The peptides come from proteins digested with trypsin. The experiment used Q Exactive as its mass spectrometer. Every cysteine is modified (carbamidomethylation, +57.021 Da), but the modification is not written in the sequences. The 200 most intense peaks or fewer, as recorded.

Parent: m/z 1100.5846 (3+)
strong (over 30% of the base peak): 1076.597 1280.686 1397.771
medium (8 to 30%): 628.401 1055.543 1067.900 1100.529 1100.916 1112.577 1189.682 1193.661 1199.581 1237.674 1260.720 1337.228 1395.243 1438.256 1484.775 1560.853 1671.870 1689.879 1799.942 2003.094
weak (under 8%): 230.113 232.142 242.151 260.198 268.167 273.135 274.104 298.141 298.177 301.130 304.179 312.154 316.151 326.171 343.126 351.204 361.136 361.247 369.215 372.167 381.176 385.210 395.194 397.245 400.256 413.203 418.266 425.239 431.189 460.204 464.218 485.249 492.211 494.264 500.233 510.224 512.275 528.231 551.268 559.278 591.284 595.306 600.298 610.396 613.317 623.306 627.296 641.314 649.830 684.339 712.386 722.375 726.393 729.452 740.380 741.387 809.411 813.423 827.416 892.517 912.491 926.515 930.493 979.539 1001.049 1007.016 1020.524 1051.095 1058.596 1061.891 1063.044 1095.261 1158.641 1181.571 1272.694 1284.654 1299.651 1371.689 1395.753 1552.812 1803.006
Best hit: VPDLSDLSSADVVSLLQYHAIPSYTPIGTLK, very strong
Modified residues: none | Backbone bonds with an ion: 20 of 30 | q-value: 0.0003
Peak annotations:
y10	1076.597
y24++	1280.686
y13	1397.771
y12	1260.720
y27++	1438.256
y11	1189.682
y14	1560.853
y25++	1337.228
y15-NH3	1671.870
y6	628.401
b21++	1112.577
b12	1199.581
y22++	1193.661
y19++	1051.095
y10-H2O	1058.596
b6	627.296
PDLSD internal	528.231
b19++	1020.524
b7	740.380
a7	712.386
PDLSDL internal	641.314
y7	729.452
b12-H2O	1181.571
PDL internal	326.171
b3	312.154
b4	425.239
a4	397.245
y4	418.266
b8-H2O	809.411
b7 isotope	741.387
y9	979.539
PDLS internal	413.203
y8	892.517
b5	512.275
b7-H2O	722.375
y6-H2O	610.396
b8	827.416
AIPS internal	369.215
y4-H2O	400.256
DLS internal	316.151
b5-H2O	494.264
YHA internal	372.167
y3	361.247
y2	260.198
IPS internal	298.177
YHAI internal	485.249
YH internal	301.130
ADVV internal	385.210
DLS-H2O internal	298.141
SSAD internal	361.136
PIG internal	268.167
YH-CO internal	273.135
SAD internal	274.104
LQ internal	242.151